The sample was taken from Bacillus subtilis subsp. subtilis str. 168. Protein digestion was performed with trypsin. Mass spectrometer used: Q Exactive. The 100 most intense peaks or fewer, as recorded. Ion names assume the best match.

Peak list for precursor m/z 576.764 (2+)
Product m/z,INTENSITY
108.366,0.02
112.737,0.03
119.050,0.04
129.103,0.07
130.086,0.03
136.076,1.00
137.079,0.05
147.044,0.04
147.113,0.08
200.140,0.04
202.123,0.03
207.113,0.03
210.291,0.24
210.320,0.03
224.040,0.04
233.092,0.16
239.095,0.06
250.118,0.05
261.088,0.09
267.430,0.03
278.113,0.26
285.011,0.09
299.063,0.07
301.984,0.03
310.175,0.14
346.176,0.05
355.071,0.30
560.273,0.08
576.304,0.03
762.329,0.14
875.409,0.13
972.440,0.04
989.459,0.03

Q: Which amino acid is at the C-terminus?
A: Lysine, i.e. K.

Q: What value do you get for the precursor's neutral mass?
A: The value is 1151.513 Da, the product of (m/z − 1.00728) and 2.

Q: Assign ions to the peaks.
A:
y1 +K: 147.113
y2 +Y: 310.175
y4 +SY: 560.273
y6 +SD: 762.329
y7 +I: 875.409
y8 +N: 989.459
b2 +YN: 278.113
y1-18: 129.103
y1-17: 130.086
y8-17: 972.440
b2-17: 261.088
a2: 250.118
Y immonium: 136.076
Y immonium+i: 137.079

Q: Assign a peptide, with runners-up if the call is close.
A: YNISDSYYK
Chance of being right: 99%

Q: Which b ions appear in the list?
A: b2.